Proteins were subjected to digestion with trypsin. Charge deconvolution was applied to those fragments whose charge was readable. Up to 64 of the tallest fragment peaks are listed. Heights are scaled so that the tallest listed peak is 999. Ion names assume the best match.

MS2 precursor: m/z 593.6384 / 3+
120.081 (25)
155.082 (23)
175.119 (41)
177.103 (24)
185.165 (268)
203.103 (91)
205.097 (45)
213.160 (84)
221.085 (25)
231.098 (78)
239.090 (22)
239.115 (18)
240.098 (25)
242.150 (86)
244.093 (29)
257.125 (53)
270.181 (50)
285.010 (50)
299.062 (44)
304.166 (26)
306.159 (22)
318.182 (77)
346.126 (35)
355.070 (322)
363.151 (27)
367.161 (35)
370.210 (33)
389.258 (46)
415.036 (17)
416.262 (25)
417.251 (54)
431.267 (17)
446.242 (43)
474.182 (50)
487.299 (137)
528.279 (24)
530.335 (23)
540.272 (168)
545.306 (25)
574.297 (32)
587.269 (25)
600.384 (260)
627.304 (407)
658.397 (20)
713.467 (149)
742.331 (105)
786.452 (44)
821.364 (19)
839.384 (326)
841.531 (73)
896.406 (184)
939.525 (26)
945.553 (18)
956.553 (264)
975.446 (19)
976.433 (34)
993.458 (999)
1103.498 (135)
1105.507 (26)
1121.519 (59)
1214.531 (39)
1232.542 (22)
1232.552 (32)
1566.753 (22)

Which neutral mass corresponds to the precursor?
1777.893 Da, from (m/z − 1.00728) × 3.

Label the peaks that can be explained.
993.46 y9; 627.30 y5; 839.38 y7; 185.17 a2; 896.41 y8; 540.27 y4; 1103.50 y10-H2O; 742.33 y6; 242.15 int(LQ); 213.16 b2; 318.18 int(GFL); 1121.52 y10; 417.25 b4; 257.13 int(QQ); 270.18 b3; 389.26 a4; 205.10 int(GF); 786.45 b7; 446.24 int(GFLQ); 175.12 y1; 367.16 int(PGPN(+0.98)); 976.43 y9-NH3; 370.21 int(LQQ); 1232.55 y11-NH3; 304.17 int(VGF); 120.08 F immonium; 177.10 int(GF-CO); 155.08 int(PG); 530.34 b5; 1566.75 y14; 306.16 y2; 658.40 b6; 975.45 y9-H2O

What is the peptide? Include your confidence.
* LVGFLQQPGPN(+0.98)SPHMR (confidence 0.99)

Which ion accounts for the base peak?
The peak at m/z 993.458 comes from y9, that is, the last 9 residues (PGPNSPHMR), charge 1+.

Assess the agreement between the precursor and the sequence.
Using the theoretical m/z of 593.6384, one obtains an error of 0.0 ppm.